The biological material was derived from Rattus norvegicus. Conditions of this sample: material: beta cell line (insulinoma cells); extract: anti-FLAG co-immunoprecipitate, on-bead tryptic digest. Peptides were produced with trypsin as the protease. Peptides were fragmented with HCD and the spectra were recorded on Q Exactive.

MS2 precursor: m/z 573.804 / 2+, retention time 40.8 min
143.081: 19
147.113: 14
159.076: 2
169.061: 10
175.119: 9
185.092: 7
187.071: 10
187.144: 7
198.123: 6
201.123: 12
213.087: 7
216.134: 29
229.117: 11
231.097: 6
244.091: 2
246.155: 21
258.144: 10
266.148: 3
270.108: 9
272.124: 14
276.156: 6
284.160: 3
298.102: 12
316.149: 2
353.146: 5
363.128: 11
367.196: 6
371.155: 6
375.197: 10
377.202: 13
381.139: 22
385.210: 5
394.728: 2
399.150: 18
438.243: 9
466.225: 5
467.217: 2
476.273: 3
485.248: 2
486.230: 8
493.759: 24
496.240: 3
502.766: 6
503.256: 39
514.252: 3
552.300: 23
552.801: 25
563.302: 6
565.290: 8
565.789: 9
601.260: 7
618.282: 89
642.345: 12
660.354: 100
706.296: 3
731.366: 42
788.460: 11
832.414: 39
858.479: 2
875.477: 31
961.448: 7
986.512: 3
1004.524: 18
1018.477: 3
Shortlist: {"[+43.0058]-VESKPSVTEK": "probable"}
PTMs: carbamylation on the N-terminus; Molecular formula: C48H83N13O19; Intensity explained: 37%; Bonds covered: 9 of 9; From protein: Microtubule-associated protein 1B (Map1b, P15205); Protein positions: 596-605; Species: Rattus norvegicus; Stretches of unproven order: none
Peak assignments:
143.081: 19 [b1]
147.113: 14 [y1]
159.076: 2 [?]
169.061: 10 [?]
175.119: 9 [?]
185.092: 7 [?]
187.071: 10 [?]
187.144: 7 [?]
198.123: 6 [?]
201.123: 12 [?]
213.087: 7 [?]
216.134: 29 [?]
229.117: 11 [?]
231.097: 6 [?]
244.091: 2 [?]
246.155: 21 [?]
258.144: 10 [y2-H2O]
266.148: 3 [internal PSV-H2O]
270.108: 9 [?]
272.124: 14 [b2]
276.156: 6 [y2]
284.160: 3 [internal PSV]
298.102: 12 [?]
316.149: 2 [?]
353.146: 5 [?]
363.128: 11 [?]
367.196: 6 [?]
371.155: 6 [?]
375.197: 10 [?]
377.202: 13 [y3]
381.139: 22 [?]
385.210: 5 [internal PSVT]
394.728: 2 [y7^2]
399.150: 18 [?]
438.243: 9 [y8^2]
466.225: 5 [?]
467.217: 2 [?]
476.273: 3 [y4]
485.248: 2 [?]
486.230: 8 [?]
493.759: 24 [y9-H2O^2]
496.240: 3 [?]
502.766: 6 [y9^2]
503.256: 39 [?]
514.252: 3 [internal PSVTE]
552.300: 23 [?]
552.801: 25 [?]
563.302: 6 [y5]
565.290: 8 [precursor-NH3^2]
565.789: 9 [precursor-NH3^2 13C]
601.260: 7 [?]
618.282: 89 [?]
642.345: 12 [y6-H2O]
660.354: 100 [y6]
706.296: 3 [?]
731.366: 42 [?]
788.460: 11 [?]
832.414: 39 [?]
858.479: 2 [?]
875.477: 31 [y8]
961.448: 7 [?]
986.512: 3 [y9-H2O]
1004.524: 18 [y9]
1018.477: 3 [?]